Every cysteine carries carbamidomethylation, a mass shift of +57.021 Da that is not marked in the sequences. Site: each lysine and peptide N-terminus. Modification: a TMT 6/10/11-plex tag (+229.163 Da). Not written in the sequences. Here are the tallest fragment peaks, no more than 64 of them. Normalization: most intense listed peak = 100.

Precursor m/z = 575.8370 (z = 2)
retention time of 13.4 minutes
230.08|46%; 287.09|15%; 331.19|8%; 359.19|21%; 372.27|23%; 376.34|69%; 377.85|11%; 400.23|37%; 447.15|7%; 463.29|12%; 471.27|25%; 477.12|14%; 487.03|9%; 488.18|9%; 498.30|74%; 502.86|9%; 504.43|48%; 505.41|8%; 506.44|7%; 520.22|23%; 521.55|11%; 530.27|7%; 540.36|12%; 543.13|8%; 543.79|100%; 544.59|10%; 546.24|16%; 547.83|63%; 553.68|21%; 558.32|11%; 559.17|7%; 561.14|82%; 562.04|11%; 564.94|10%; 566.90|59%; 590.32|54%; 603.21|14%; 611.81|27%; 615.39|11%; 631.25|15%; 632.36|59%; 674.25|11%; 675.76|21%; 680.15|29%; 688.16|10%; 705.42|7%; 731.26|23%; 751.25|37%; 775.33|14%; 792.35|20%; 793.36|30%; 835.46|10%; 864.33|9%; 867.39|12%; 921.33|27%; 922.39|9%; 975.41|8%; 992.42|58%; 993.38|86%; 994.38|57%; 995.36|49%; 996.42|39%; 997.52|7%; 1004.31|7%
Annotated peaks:
376.34  y1 or y5 2+
566.90  prec-H2O 2+
400.23  b2
751.25  y5
680.15  y4
471.27  b3
372.27  a2
520.22  y3
359.19  y1-NH3
287.09  b1
631.25  b4
775.33  b6
463.29  y2
688.16  b5
864.33  y6
Best candidate: GLACGSK [99%]
Modified residues: only the fixed ones | Theoretical neutral mass: 1149.6582 Da | Matched intensity: 24% | Cleavages seen: 6 of 6 | From protein: Neurogenic locus notch homolog protein 1 (NOTCH1, P46531) | Precursor neutral mass: 1149.659 Da

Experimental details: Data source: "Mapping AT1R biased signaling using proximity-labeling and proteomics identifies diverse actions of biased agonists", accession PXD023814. This sample is of Homo sapiens origin. Sample details: material: cells (streptavidin-enriched proximity-labeled proteins); genotype: doxycycline-inducible AT1R-APEX overexpression; extract: biotin-streptavidin enrichment; method: TMT multiplexed labeling, Orbitrap. Digestion was done with trypsin. Peptide fragmentation: CID. The fragment scans are low resolution (about ±0.5 m/z).